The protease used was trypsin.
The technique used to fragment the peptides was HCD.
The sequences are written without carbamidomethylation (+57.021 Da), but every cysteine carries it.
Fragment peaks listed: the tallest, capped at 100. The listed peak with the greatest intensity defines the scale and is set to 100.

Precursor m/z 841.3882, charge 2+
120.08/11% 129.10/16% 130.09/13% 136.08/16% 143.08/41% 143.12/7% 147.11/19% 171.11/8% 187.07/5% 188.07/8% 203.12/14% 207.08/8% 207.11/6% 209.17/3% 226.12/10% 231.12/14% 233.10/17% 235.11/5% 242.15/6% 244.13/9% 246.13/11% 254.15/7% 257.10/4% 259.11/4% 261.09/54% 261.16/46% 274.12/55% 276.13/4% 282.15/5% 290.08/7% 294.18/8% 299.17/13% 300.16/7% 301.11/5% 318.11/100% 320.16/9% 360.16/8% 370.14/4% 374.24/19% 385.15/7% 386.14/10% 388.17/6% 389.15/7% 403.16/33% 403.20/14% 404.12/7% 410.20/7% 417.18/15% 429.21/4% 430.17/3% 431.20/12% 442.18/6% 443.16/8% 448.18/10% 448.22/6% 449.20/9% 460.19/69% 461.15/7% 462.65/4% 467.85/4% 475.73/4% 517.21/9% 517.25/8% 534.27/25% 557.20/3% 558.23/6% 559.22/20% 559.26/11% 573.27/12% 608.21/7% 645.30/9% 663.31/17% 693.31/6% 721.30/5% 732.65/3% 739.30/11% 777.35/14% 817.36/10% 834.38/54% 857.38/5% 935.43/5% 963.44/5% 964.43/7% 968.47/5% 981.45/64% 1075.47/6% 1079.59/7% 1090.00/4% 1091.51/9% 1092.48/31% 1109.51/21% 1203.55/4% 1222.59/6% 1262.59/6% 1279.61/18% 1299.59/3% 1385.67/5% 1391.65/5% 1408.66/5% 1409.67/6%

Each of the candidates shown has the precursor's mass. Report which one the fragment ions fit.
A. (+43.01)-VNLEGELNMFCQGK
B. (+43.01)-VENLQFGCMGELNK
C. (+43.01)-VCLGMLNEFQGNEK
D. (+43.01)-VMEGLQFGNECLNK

D
Count the b and y ions that match: 2 for A, 4 for B, 2 for C and 17 for D.

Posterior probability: 0.99
Ion assignments:
mz,ion
120.08,immonium F
129.10,y1-H2O
130.09,y1-NH3
143.08,b1
143.12,GL-CO internal
147.11,y1
171.11,GL internal
187.07,EG internal
233.10,ME-CO internal
242.15,LQ internal
244.13,y2-NH3
246.13,a2
261.09,ME internal
261.16,y2
274.12,b2
276.13,QF internal
282.15,EGL-H2O internal
290.08,EC internal
299.17,GLQ internal
300.16,EGL internal
301.11,GNE internal
318.11,MEG internal
374.24,y3
385.15,b3-H2O
388.17,CLN internal
403.16,b3
404.12,NEC internal
431.20,MEGL internal
442.18,b4-H2O
448.18,FGNE internal
460.19,b4
461.15,GNEC internal
517.21,NECL internal
517.25,y4-NH3
534.27,y4
573.27,b5
645.30,y5-H2O
663.31,y5
777.35,y6
817.36,y7-NH3
834.38,y7
963.44,y8-H2O
964.43,y8-NH3
981.45,y8
1092.48,y9-NH3
1109.51,y9
1222.59,y10
1262.59,y11-NH3
1279.61,y11
1408.66,y12
1409.67,y12 iso1